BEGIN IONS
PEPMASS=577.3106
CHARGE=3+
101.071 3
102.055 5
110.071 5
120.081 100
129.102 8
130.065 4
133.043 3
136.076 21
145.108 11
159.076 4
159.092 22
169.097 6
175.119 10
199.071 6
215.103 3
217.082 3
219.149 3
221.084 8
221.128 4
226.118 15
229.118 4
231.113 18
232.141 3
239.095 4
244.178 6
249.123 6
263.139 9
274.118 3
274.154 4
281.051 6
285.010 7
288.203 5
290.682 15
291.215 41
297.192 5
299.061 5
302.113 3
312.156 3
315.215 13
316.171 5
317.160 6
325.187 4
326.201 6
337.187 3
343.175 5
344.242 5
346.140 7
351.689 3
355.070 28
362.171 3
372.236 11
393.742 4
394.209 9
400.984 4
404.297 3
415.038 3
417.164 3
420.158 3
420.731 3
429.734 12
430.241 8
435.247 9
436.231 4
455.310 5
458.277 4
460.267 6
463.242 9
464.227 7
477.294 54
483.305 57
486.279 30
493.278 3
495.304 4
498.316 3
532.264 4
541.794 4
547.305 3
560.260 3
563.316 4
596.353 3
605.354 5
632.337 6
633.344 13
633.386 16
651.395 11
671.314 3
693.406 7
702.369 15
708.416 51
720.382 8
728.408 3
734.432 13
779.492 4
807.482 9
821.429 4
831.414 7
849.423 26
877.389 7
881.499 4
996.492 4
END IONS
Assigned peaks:
| m/z | ion |
|---|---|
| 102.055 | Imm-E |
| 120.081 | Imm-F |
| 145.108 | intact tag |
| 159.092 | Imm-W |
| 291.215 | y1 |
| 343.175 | internal-GVW |
| 344.242 | a3 |
| 372.236 | b3 |
| 460.267 | y2-17 |
| 477.294 | y2 |
| 486.279 | b4 |
| 605.354 | a5 |
| 633.344 | b5 |
| 633.386 | y4 |
| 702.369 | b6-18 |
| 720.382 | b6 |
| 734.432 | y5 |
| 821.429 | a7 |
| 831.414 | b7-18 |
| 849.423 | b7 |
| 881.499 | y6 |
| 996.492 | b8 |
Putative peptide: (itraq4)-AGVNFSEFTGVWK(itraq4)
Reliability: 0.98
Mods: an iTRAQ 4-plex tag on the N-terminus and an iTRAQ 4-plex tag on K13 | Calculated mass: 1728.9079 Da | Precursor error: +1.2 ppm | Explained intensity: 42% | Bonds covered: 9 of 12 | Neutral mass: 1728.910 Da | Residues the ladder does not order: A1-V3, G10-V11

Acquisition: Species sampled: Mus musculus. Sample conditions: material: sperm; itraq mix: Cmtm4 knockout and wild type. Digestion enzyme: trypsin. Data acquired on Q Exactive.